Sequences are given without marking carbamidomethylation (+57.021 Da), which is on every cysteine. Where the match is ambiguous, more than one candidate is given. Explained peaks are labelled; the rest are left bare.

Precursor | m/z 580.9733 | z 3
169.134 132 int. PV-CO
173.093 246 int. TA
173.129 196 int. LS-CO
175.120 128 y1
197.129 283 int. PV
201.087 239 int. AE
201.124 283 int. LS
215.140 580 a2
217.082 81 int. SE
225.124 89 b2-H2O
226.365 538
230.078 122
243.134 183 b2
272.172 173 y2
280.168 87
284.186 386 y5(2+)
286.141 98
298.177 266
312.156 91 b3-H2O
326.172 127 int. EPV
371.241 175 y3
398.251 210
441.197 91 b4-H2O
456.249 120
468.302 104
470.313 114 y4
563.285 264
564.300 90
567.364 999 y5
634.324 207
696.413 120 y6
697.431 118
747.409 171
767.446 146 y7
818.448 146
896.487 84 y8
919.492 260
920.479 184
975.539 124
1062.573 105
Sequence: ELSEITTAEAEPVVPR
Est. probability: 99%
Modified residues: none; Chemical formula: C75H125N19O28; Theoretical neutral mass: 1739.8941 Da; Error: +2.3 ppm; Matched intensity: 61%; Taxon: Homo sapiens; Precursor neutral mass: 1739.898 Da; Order taken from the database: E1-L2, S3-A8

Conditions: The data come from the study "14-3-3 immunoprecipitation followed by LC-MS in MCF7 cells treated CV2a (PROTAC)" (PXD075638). Sample species: Homo sapiens. Conditions of this sample: strain: MCF7; material: cells; extract: pan-14-3-3 immunoprecipitation. Enzyme used for proteolysis: trypsin. Instrument used: Orbitrap Exploris 480. Fragmentation used: HCD.